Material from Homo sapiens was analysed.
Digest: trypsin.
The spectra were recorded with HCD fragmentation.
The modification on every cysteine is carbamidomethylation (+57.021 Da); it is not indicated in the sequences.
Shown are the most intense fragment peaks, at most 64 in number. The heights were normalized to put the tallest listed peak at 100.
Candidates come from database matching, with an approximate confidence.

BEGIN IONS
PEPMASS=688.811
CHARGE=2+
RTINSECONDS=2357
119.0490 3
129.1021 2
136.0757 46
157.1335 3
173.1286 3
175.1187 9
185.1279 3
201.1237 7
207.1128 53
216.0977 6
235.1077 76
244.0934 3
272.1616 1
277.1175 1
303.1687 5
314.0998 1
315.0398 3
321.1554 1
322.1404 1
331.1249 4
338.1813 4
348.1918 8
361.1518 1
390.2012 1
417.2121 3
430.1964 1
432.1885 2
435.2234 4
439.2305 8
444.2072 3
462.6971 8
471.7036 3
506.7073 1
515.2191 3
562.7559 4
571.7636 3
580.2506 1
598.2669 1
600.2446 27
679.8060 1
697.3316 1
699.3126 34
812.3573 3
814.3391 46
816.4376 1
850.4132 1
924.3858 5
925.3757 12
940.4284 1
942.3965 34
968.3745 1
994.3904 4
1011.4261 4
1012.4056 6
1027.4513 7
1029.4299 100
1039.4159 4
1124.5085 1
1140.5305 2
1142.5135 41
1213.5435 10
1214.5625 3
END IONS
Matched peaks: [(136.08, "Imm-Y"), (157.13, "internal AL-CO"), (173.13, "internal LS-CO"), (175.12, "y1"), (185.13, "internal AL"), (201.12, "internal LS"), (207.11, "a2"), (235.11, "b2"), (272.16, "internal ALS"), (321.16, "y2-NH3"), (338.18, "y2"), (348.19, "b3"), (361.15, "internal VCT"), (417.21, "b4-H2O"), (435.22, "b4"), (439.23, "y3"), (462.70, "y7-H2O++"), (471.70, "y7++"), (506.71, "y8-NH3++"), (515.22, "y8++"), (562.76, "y9-H2O++"), (571.76, "y9++"), (679.81, "precursor-H2O++"), (924.39, "y7-H2O"), (925.38, "y7-NH3"), (942.40, "y7"), (1011.43, "y8-H2O"), (1012.41, "y8-NH3"), (1029.43, "y8"), (1124.51, "y9-H2O"), (1142.51, "y9"), (1213.54, "y10")]
Interpretation: YALSQ(deam)DVCTYR (near certain)
Modified residues: deamidation on Q5
Molecular formula: C59H89N15O21S
Calculated mass: 1375.6078 Da
Bond coverage: 7 of 10
Source protein: Thyrotropin subunit beta (TSHB, P01222)
Measured neutral mass: 1375.607 Da